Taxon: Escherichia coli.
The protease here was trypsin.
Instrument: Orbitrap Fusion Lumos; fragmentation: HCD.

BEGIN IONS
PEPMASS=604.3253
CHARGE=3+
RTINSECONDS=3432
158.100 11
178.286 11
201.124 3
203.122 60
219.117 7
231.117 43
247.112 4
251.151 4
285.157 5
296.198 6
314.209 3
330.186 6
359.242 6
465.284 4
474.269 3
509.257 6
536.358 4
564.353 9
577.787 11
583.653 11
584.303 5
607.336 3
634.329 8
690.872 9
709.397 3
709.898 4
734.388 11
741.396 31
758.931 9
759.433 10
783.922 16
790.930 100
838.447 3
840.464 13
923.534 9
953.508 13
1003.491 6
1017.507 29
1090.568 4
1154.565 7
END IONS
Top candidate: unknown